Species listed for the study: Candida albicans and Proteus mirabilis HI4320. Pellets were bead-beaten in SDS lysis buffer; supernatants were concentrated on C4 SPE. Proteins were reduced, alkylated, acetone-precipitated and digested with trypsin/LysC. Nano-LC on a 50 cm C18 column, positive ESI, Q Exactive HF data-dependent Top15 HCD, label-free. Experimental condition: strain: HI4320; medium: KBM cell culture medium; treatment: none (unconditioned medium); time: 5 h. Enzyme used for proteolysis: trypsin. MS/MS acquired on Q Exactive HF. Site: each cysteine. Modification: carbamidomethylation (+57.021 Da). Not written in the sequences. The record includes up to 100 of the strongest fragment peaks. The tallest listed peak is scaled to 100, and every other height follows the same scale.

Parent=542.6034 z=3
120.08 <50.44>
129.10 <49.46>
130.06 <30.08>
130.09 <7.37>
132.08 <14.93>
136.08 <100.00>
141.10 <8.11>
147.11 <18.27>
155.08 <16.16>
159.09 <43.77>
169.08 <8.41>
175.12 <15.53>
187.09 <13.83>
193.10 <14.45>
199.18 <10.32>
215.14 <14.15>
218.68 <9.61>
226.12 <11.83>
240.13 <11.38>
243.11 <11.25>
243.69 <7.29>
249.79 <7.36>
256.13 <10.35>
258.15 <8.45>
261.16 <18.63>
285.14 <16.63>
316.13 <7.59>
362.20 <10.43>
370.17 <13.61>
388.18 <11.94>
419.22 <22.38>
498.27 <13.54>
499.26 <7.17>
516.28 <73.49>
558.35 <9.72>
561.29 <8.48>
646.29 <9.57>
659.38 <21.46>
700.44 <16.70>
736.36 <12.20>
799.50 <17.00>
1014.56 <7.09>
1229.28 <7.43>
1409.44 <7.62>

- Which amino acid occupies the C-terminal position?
  Lysine [K].

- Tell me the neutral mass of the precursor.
  M = (m/z − 1.00728) × 3 = 1624.788 Da.

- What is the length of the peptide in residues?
  Peptide length = 14 residues.

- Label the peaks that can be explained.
  147.11  y1
261.16  y2
362.20  y3
419.22  y4
516.28  y5
736.36  y7
258.15  b2
129.10  y1-H2O
130.09  y1-NH3
498.27  y5-H2O
240.13  b2-H2O
155.08  PG internal
256.13  PGT internal
370.17  PGTN internal
120.08  immonium F
136.08  immonium Y
159.09  immonium W

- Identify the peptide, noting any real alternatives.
  EKELFGWGYPGTNK
Confidence: firm, 99%
Could also be: nothing close

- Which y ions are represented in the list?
  y1, y2, y3, y4, y5 and y7.

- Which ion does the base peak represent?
  What appears at m/z 136.08 is immonium Y, namely the immonium ion of tyrosine.

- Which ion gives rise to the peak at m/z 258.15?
  The peak at m/z 258.15 belongs to b2, i.e. the first 2 residues (EK), charge 1+.

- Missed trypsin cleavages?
  1, namely after K2.